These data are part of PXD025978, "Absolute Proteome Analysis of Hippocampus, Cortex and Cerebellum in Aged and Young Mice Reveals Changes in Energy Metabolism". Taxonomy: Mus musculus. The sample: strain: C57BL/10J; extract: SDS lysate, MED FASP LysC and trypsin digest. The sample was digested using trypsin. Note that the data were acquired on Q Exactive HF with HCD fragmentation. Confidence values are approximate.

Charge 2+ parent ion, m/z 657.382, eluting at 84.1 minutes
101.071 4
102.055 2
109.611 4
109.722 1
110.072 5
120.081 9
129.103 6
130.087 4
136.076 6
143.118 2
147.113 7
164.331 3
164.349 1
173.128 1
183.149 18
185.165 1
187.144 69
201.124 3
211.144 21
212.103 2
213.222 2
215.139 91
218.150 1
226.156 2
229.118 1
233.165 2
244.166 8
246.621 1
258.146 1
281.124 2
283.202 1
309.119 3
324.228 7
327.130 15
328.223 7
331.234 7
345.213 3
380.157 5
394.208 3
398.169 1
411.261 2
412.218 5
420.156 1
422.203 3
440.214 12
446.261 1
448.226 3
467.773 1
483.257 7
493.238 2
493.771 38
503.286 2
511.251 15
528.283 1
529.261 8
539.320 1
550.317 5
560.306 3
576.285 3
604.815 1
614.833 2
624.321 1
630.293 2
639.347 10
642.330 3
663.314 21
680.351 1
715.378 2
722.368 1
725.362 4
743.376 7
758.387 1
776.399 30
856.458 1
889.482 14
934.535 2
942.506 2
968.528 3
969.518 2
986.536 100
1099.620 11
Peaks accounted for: y1 at 147.113, y2 at 244.166, y3 at 345.213, y4 at 448.226, y5 at 576.285, y6 at 663.314, y7 at 776.399, y8 at 889.482, y9 at 986.536, y9^2+ at 493.771, y10 at 1099.620, y10^2+ at 550.317, b2 at 215.139, b3 at 328.223, y1-18 at 129.103, y1-17 at 130.087, y2-18 at 226.156, y7-18 at 758.387, y9-18 at 968.528, y9-17 at 969.518, a2 at 187.144, int. IS-28 at 173.128, int. IP-28 at 183.149, int. IS at 201.124, int. IP at 211.144, int. IIP at 324.228, int. PLIS at 411.261, int. SQCT at 420.156, int. PLISQ at 539.320, int. PLISQC at 642.330, Imm-Q at 101.071
Top hit: TIIPLISQCTPK 99%
Chemical formula: C59H104N14O17S | Share of listed intensity explained: 73% | Bond coverage: 10 of 11 | From protein: Malate dehydrogenase, mitochondrial (Mdh2, P08249) | Taxon: Mus musculus | Precursor neutral mass: 1312.749 Da | Order not fixed by the main ion series: T1-I2